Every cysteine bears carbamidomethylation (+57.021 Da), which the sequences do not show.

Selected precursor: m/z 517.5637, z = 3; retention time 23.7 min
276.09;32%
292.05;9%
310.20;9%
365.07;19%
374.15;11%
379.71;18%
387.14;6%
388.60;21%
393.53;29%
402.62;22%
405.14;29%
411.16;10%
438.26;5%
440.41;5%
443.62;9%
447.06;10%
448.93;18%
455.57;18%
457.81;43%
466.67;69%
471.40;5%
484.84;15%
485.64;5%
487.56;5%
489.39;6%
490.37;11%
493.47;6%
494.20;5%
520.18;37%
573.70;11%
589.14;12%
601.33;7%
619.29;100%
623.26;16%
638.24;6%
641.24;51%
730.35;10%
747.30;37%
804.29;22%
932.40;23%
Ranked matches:
  NRDEGS(-h2o)YQVDETR: long shot, 30%
  NRDE(-h2o)GSYQVDETR: long shot, 30%
  NRD(-h2o)EGSYQVDETR: long shot, 25%
Positional isomers that this scan does not fully resolve.
Precursor neutral mass: 1549.669 Da
Peak identities, taking the likeliest candidate: y2 at 276.09; y5 2+ at 310.20; y6 2+ at 374.15; y3-H2O at 387.14; b7 2+ at 402.62; y3 at 405.14; y7 2+ at 455.57; b8-H2O 2+ at 457.81; b8 2+ at 466.67; y8 2+ at 490.37; y4 at 520.18; b10 2+ at 573.70; y5-H2O at 601.33; y5 at 619.29; b6-H2O at 623.26; b11 2+ at 638.24; b6 at 641.24; y6-NH3 at 730.35; y6 at 747.30; b7 at 804.29; b8 at 932.40

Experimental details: Organisms in this study: Mus musculus and Rattus norvegicus. Sample conditions: material: brain membrane fraction; treatment: affinity purification with anti-NRX3; method: Orbitrap Elite, CID top10. Proteins were digested with trypsin. Fragmentation used: CID. Expect fragment mass errors of up to 0.5 m/z.